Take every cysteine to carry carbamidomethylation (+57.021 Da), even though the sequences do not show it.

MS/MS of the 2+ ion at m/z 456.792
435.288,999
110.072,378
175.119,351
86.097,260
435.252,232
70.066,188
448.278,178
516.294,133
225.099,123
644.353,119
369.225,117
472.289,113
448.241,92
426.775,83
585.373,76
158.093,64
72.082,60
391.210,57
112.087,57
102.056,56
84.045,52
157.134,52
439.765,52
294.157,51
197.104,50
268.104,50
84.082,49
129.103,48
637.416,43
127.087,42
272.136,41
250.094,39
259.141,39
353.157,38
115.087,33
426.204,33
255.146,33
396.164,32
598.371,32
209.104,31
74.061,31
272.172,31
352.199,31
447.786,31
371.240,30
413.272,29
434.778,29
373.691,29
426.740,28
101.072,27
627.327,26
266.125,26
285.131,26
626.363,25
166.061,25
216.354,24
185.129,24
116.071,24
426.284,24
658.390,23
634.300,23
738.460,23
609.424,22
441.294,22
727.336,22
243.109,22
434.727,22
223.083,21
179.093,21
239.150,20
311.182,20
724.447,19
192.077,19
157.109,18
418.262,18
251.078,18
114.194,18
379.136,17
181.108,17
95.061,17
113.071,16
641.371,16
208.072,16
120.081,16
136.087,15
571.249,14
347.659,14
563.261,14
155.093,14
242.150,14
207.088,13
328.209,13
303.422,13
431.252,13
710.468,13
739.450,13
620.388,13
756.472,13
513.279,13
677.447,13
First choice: K[+43.0058]RLPVTR
Assignment confidence: strong
Intensity explained: 29%; Cleavages seen: 5 of 6; Protein's organism: Candidatus Nitrospira
Peak labels:
mz,ion
175.119,y1
86.097,imm(L/I)
70.066,imm(P)
448.278,precursor-17(2+)
472.289,y4
585.373,y5
158.093,y1-17
72.082,imm(V)
112.087,imm(R-17)
637.416,b5
259.141,y2-17
74.061,imm(T)
447.786,precursor-18(2+)
371.240,y6(2+)
738.460,b6
609.424,a5
441.294,b3
311.182,b2-17
724.447,y6-17
157.109,y1-18
328.209,b2
710.468,a6
620.388,b5-17

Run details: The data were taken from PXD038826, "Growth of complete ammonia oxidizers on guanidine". Taxonomy: Candidatus Nitrospira inopinata. Cells lysed in urea/thiourea, reduced with DTT, alkylated with iodoacetamide, trypsin digested, desalted on C18 ZipTips; nanoLC-MS on Q Exactive HF, Orbitrap MS 350-1550 m/z at 120,000 resolution. Enzyme used for proteolysis: trypsin. How were the spectra acquired? On Q Exactive HF, using HCD.